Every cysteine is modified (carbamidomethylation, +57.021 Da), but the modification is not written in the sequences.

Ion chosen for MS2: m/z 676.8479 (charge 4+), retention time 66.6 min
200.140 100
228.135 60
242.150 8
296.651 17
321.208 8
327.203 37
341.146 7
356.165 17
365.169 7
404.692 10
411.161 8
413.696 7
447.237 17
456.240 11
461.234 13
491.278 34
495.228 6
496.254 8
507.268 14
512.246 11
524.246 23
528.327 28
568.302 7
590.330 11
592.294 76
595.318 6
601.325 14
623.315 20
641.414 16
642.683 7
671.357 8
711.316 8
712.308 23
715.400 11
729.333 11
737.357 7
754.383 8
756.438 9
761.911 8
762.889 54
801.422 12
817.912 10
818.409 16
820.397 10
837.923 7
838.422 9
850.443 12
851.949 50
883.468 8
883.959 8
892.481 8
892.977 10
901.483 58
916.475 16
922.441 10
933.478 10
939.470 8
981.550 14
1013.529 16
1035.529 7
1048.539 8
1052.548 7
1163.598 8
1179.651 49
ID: QTFTHNPLLQPGKDNPPNIPSSSSK (prob. 90%)
Monoisotopic mass: 2703.3616 Da; Error: +0.3 ppm; Matched intensity: 34%; From protein: Mitochondrial inner membrane protein OXA1L (OXA1L, Q15070); Location: 399-423; Taxon: Homo sapiens; Measured neutral mass: 2703.362 Da
Interpreted peaks: y6^2+ (296.651), b6-H2O^2+ (356.165), b6^2+ (365.169), b7-H2O^2+ (404.692), b7^2+ (413.696), b8-H2O^2+ (461.234), y10^2+ (507.268), PGKDN internal (512.246), y6 (592.294), b6-H2O (711.316), b6-NH3 (712.308), b6 (729.333), y15^2+ (762.889), y16-H2O^2+ (817.912), y16-NH3^2+ (818.409), b15-NH3^2+ (837.923), b15-NH3^2+ isotope (838.422), y9 (916.475), b8-NH3 (922.441), b8 (939.470), y10 (1013.529), b9-NH3 (1035.529), b19-NH3^2+ (1048.539), b9 (1052.548)

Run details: Source organism: Homo sapiens. Experimental condition: strain: UT-7; material: cultured cells; fraction: SCX fraction 4; method: Q Exactive, label-free. The enzyme used for digestion was trypsin. Fragmentation by HCD.